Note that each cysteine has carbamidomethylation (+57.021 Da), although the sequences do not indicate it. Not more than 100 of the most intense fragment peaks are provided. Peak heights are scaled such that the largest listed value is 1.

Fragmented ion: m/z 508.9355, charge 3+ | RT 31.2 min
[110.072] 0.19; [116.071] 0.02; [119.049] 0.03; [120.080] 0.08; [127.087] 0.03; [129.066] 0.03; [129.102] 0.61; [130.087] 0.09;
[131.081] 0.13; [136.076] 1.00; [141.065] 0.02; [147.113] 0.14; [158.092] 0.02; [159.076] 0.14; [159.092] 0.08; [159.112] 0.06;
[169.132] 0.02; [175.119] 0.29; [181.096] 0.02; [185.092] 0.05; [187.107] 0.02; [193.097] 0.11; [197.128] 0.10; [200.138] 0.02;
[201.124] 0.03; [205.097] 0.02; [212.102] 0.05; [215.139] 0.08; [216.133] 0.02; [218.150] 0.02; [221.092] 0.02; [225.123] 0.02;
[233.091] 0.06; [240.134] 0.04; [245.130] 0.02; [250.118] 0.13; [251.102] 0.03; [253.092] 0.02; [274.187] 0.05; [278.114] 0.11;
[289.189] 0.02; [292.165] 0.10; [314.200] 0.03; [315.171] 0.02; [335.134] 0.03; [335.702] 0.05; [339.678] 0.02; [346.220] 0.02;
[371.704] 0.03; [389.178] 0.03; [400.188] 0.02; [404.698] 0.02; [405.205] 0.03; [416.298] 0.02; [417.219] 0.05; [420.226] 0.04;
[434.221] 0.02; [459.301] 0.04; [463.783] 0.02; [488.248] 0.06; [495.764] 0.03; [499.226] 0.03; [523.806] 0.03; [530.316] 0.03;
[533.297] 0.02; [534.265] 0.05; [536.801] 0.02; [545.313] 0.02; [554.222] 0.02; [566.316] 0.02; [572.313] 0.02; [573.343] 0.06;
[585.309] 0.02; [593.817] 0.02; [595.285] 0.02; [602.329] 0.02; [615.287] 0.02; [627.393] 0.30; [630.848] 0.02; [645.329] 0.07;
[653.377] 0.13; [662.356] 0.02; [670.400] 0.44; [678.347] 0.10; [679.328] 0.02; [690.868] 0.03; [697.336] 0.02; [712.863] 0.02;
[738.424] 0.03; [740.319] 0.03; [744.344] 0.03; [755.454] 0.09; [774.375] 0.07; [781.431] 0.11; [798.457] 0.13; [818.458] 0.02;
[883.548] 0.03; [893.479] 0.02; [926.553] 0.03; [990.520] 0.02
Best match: TGYNYKQPNLK[Carbamyl]R 90%
Modifications: carbamylation on K11 | Formula: C67H105N21O20 | Theoretical neutral mass: 1523.7845 Da | Mass error: +0.1 ppm | Cleavages seen: 10 of 11 | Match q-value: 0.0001 | From protein: Class II aldolase/adducin N-terminal domain-containing protein (DPMN_165753, A0A9D4ITJ5) | Taxon: Dreissena polymorpha
Annotated peaks: 131.081 (a2+), 136.076 (imm(Y)), 141.065 (b2-H2O+), 158.092 (y1-NH3+), 159.076 (b2+), 175.119 (y1+), 335.134 (internal-GYN), 335.702 (y5++), 346.220 (y2+), 420.226 (internal-YKQ), 459.301 (y3+), 463.783 (y7++), 534.265 (internal-NYKQ), 536.801 (y8-NH3++), 545.313 (y8++), 573.343 (y4+), 593.817 (y9-NH3++), 602.329 (y9++), 653.377 (y5-NH3+), 670.400 (y5+), 781.431 (y6-NH3+), 798.457 (y6+), 926.553 (y7+)

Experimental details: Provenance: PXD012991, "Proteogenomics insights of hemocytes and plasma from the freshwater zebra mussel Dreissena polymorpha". Species: Dreissena polymorpha. For digestion, trypsin was used. Instrument used: Q Exactive.